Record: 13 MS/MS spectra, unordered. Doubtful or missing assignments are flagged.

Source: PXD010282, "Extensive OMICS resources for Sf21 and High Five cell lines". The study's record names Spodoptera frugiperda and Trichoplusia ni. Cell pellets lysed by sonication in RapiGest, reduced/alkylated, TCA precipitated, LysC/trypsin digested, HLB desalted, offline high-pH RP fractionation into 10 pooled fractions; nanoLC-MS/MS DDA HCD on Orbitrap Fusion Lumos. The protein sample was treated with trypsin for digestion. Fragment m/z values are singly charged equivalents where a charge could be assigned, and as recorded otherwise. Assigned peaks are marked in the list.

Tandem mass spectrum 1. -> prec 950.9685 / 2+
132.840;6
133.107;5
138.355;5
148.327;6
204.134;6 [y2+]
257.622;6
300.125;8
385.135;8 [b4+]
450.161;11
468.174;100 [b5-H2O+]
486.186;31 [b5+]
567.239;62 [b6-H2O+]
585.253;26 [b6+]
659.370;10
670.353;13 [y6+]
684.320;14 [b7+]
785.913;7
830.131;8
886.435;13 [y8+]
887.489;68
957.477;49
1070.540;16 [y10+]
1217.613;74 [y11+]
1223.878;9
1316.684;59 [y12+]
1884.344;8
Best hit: [-17.0265]-QGSETVVFLATDHTVEGK
ID confidence: confident, 99%
Intensity explained: 67% | Bonds covered: 8 of 17 | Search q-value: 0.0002 | Neutral mass: 1899.922 Da

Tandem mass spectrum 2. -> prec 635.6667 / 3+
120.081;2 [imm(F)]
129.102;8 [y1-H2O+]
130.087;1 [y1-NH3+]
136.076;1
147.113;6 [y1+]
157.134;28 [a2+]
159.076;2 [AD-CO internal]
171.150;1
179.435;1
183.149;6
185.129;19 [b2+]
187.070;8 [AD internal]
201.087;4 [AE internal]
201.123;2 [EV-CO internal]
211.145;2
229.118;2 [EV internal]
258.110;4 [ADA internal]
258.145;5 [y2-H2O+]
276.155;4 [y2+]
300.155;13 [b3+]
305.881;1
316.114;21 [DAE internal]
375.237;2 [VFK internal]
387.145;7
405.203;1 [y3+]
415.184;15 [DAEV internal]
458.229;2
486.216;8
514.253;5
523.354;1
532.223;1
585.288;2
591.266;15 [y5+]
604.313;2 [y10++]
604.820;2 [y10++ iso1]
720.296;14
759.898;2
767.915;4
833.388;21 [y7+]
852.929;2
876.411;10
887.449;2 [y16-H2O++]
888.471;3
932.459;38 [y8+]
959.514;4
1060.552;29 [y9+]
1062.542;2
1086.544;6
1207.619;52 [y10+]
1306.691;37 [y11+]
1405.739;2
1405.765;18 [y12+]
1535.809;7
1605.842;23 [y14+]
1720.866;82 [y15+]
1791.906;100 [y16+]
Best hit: IADAEVVFKVLEGEEEK
ID confidence: confident, 99%
Intensity explained: 86% | Bonds covered: 13 of 16 | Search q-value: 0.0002 | Neutral mass: 1903.978 Da

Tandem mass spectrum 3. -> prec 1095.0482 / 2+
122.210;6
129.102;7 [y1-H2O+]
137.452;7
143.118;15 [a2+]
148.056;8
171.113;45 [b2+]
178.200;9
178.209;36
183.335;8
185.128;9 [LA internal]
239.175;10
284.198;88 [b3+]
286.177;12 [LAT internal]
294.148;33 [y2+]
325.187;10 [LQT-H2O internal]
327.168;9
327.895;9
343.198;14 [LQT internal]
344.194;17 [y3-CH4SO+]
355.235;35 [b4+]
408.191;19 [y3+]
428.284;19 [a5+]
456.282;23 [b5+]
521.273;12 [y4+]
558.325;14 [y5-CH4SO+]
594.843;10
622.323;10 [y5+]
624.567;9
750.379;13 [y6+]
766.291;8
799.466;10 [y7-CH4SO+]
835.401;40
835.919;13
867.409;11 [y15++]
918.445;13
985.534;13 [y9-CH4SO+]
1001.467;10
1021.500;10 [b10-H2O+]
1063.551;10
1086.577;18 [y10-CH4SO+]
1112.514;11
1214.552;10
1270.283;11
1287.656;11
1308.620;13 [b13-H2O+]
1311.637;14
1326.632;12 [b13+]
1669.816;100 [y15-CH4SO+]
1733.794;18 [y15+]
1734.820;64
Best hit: GILATPDFSHTGELQTLNM[+15.9949]K
ID confidence: confident, 99%
Intensity explained: 64% | Bonds covered: 10 of 19 | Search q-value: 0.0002 | Neutral mass: 2188.082 Da

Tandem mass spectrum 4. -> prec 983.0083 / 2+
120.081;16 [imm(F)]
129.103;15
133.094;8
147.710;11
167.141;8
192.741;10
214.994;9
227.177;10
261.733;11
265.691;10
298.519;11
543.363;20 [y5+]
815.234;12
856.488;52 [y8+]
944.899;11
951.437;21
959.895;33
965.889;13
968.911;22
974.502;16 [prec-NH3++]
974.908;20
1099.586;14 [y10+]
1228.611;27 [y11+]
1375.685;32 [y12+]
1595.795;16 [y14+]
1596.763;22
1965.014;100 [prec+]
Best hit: KLQGYFEENPTDLAALR
ID confidence: fairly confident, 90%
Intensity explained: 53% | Bonds covered: 6 of 16 | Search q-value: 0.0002 | Neutral mass: 1964.002 Da

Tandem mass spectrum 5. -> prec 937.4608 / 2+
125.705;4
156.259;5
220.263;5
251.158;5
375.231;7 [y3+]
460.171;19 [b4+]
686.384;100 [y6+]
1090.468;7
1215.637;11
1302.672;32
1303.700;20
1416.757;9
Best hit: TDNEISTEQAVPVDSLR
ID confidence: tentative, 60%
Neutral mass: 1872.907 Da

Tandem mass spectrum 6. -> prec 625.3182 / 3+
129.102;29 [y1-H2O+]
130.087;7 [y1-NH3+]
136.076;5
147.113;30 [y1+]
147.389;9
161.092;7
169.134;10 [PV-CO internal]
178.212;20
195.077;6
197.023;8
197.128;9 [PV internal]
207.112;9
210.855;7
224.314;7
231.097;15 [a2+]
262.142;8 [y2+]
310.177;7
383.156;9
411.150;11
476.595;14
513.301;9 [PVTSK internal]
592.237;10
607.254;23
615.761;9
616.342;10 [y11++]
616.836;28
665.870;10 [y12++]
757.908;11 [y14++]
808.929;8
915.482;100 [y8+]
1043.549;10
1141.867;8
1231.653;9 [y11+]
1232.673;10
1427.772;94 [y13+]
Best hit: EETSPVTSKPQLSEVDK
ID confidence: fairly confident, 90%
Intensity explained: 61% | Bonds covered: 7 of 16 | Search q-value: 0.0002 | Neutral mass: 1872.933 Da

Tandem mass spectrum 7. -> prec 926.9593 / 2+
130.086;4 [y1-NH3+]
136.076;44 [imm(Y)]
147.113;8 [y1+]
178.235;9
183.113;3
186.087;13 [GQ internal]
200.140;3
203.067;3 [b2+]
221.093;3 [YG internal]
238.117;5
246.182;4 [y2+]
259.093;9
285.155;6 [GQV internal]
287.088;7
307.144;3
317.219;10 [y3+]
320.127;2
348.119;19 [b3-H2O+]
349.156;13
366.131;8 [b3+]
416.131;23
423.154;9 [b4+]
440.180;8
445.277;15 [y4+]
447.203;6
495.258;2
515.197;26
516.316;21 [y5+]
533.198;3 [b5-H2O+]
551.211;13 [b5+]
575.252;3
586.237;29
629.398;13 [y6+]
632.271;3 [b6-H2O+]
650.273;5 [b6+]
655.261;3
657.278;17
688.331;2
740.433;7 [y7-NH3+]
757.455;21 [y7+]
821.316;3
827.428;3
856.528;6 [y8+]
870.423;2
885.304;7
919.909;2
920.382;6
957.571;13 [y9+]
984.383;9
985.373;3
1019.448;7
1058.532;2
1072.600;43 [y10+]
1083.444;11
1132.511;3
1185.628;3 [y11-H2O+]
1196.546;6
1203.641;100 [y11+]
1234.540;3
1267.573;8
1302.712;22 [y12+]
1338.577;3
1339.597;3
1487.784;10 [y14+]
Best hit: DSYGQVMDTVQLAQAVK
ID confidence: confident, 99%
Intensity explained: 63% | Bonds covered: 15 of 16 | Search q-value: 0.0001 | Neutral mass: 1851.904 Da

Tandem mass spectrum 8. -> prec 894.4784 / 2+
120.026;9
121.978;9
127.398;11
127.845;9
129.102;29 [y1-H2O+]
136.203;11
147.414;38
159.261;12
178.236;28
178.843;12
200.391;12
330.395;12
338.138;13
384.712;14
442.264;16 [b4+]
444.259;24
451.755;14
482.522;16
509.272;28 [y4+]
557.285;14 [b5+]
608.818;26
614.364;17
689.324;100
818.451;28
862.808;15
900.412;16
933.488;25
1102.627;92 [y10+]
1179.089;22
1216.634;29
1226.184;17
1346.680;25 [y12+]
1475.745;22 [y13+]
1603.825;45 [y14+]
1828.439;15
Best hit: ALKEDEPQAALLSFQK
ID confidence: fairly confident, 90%
Intensity explained: 33% | Bonds covered: 6 of 15 | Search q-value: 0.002 | Neutral mass: 1786.942 Da

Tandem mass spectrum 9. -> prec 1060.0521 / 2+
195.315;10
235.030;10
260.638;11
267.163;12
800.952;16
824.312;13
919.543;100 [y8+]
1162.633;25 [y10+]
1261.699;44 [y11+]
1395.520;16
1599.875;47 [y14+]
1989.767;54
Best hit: WFADPLQVNEPPPVRPEK
ID confidence: tentative, 60%
Neutral mass: 2118.090 Da

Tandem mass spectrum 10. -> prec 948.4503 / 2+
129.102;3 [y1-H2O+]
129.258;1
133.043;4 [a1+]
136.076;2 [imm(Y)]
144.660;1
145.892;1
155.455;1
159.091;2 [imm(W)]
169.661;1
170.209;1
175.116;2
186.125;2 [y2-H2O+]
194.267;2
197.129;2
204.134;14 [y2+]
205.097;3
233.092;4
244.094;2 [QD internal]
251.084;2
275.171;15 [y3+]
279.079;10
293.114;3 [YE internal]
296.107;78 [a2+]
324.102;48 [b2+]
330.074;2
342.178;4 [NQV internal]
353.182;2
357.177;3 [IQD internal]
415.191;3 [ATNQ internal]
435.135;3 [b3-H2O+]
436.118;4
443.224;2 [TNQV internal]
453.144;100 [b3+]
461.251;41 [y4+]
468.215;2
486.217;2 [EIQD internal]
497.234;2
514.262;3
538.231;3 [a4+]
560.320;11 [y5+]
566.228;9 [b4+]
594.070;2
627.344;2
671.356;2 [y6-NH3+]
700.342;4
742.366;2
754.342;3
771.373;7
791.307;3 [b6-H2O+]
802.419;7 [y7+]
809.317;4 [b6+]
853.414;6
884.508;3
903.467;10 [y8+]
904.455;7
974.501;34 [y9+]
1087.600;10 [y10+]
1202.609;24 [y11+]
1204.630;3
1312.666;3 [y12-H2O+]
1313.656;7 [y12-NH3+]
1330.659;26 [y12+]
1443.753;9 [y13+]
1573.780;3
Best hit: C[+57.0215]YEIQDIATNQVWAGK
ID confidence: confident, 99%
Intensity explained: 84% | Bonds covered: 12 of 15 | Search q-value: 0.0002 | Neutral mass: 1894.886 Da

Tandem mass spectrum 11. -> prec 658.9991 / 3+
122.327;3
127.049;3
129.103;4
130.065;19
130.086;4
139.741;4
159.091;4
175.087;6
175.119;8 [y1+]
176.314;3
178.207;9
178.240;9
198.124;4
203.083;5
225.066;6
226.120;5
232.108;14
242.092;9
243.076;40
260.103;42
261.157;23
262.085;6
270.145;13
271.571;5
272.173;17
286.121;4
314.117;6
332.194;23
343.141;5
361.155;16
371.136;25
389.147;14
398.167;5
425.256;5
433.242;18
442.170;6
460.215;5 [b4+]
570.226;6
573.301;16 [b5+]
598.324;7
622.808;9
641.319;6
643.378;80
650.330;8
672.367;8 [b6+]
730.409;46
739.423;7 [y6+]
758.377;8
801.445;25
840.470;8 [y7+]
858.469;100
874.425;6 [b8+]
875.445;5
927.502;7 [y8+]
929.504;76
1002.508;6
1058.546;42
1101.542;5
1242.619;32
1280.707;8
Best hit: RTSDLVSDSSSTNSILHR
ID confidence: fairly confident, 90%
Intensity explained: 7% | Bonds covered: 8 of 17 | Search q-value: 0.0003 | Neutral mass: 1973.975 Da

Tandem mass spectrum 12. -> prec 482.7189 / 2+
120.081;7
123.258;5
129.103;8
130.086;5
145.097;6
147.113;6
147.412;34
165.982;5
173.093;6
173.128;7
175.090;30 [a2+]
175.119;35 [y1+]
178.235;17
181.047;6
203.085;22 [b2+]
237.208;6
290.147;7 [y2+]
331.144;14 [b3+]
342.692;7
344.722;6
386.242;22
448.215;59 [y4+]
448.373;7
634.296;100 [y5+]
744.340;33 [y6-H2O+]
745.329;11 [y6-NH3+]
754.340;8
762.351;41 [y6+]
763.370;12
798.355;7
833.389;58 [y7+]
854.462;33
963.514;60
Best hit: MAQWSADR
ID confidence: confident, 99%
Intensity explained: 59% | Bonds covered: 6 of 7 | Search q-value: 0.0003 | Neutral mass: 963.423 Da

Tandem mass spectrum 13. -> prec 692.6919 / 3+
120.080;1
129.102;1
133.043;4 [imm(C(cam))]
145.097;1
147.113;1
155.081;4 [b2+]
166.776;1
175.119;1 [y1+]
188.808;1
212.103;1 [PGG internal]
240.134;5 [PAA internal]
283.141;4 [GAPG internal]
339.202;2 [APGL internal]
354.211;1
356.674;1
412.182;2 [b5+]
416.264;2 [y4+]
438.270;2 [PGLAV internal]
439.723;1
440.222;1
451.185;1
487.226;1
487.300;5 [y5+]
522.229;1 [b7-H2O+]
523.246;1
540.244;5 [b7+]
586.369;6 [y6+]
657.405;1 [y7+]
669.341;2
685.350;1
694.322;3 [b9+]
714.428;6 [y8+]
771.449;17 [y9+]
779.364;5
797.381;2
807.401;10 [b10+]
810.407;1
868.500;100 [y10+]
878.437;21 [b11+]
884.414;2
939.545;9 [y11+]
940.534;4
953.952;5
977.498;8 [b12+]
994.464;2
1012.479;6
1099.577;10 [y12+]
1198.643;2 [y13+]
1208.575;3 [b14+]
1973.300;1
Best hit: GPAADGAPGLAVC[+57.0215]APGGAVAAVAR
ID confidence: confident, 99%
Intensity explained: 83% | Bonds covered: 16 of 23 | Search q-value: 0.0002 | Neutral mass: 2075.054 Da